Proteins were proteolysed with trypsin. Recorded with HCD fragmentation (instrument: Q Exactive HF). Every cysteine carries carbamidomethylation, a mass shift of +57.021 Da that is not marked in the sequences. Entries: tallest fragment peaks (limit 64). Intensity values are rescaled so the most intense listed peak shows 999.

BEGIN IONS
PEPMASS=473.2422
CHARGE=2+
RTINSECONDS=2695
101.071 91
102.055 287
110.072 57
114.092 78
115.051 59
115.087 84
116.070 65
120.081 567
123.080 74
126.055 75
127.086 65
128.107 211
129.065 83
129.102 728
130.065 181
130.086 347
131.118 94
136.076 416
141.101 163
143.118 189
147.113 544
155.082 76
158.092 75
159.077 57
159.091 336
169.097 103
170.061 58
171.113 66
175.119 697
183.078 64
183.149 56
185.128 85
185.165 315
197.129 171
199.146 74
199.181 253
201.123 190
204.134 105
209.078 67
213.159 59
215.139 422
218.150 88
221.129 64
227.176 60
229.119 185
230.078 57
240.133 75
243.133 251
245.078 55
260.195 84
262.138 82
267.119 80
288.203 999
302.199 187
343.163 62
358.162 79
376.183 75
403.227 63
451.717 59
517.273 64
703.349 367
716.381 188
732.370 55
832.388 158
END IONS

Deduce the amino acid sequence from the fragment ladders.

The precursor ion at m/z 473.2422 carries charge 2+, so its neutral mass is 944.470 Da.

y fragments, read from the C-terminus, starting with one water and one proton (19.018):
y1 175.119: +156.101 = R
y2 288.203: +113.084 = L/I
y3 403.227: +115.024 = D
y4 517.273: +114.046 = N
y5 703.349: +186.076 = W
y6 832.388: +129.039 = E
The last y ion falls 113.09 short of MH+, which corresponds to L/I

IEWNDIR matches; calculated mass 944.472 Da. The mass differences alone cannot distinguish L from I.

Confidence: confident, 99%
Matched peaks: y2+ 288.203, y1+ 175.119, a2+ 215.139, y5+ 703.349, imm(W) 159.091, imm(E) 102.055, b2+ 243.133, y6+ 832.388, y1-NH3+ 158.092, y4+ 517.273, y3+ 403.227, internal NDI 343.163